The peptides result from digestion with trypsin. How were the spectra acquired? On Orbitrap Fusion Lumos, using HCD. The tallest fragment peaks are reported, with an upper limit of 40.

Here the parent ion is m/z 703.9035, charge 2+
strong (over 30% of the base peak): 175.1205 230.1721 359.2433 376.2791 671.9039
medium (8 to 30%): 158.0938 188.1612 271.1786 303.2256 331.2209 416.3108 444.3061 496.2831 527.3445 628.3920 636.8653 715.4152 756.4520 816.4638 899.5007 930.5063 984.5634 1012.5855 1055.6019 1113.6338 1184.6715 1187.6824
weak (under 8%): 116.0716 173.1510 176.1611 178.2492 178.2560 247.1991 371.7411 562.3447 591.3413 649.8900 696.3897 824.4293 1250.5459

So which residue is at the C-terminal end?
That is arginine (R).

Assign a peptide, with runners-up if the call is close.
(tmt)-TLM(ox)TQLDALR - 99%

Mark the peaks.
y1 175.1205
y3 359.2433
y6 715.4152
y7 816.4638
b1 331.2209
b2 444.3061
b3 591.3413
y1-NH3 158.0938
y2-NH3 271.1786
y8-CH4SO 899.5007
y9-CH4SO 1012.5855
b3-CH4SO 527.3445
b4-CH4SO 628.3920
b5-CH4SO 756.4520
b7-CH4SO 984.5634
b8-CH4SO 1055.6019
a1 303.2256
a2 416.3108
precursor-CH4SO 2+ 671.9039
whole tag 230.1721

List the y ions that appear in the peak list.
y1, y3, y6 and y7.

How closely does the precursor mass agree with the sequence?
Calculated m/z 703.8974 implies an error of +8.7 ppm.

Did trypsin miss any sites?
None were missed.